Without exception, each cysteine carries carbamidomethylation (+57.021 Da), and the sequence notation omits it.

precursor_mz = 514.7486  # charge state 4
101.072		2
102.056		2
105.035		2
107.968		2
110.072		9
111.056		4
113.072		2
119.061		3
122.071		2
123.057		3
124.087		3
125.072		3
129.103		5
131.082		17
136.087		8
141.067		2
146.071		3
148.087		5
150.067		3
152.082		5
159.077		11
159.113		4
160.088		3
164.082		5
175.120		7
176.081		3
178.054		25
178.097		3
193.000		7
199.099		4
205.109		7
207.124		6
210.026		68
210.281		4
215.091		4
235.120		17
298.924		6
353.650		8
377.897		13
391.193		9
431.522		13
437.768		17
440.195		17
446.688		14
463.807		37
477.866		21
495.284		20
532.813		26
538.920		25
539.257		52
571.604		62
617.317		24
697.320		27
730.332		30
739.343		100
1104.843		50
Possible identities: {"SASVPHEDEDDVSGKATRR": 0.90}
Precursor error: +1.7 ppm | Share of listed intensity explained: 32% | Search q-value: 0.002 | Source protein: Uncharacterized protein (CHLRE_14g614800v5, A0A2K3CXH2) | Residues: 80-98 | Order not shown by the fragments: S1-A2, S3-P5, E7-D8, E9-D10, V12-R18
Interpreted peaks: {"102.056": "imm E", "110.072": "imm H", "131.082": "a2", "141.067": "b2-H2O", "159.077": "b2", "175.120": "y1", "437.768": "y8^2+", "495.284": "y9^2+", "538.920": "y14^3+", "617.317": "y11^2+", "730.332": "y13-H2O^2+", "739.343": "y13^2+"}

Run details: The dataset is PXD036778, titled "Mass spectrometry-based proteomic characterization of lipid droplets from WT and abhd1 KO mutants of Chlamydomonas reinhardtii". Taxon: Chlamydomonas reinhardtii. Sample details: material: isolated lipid droplets; treatment: nitrogen starvation; genotype: abhd1-2 knockout. The sample was digested using trypsin. Instrument | Q Exactive HF.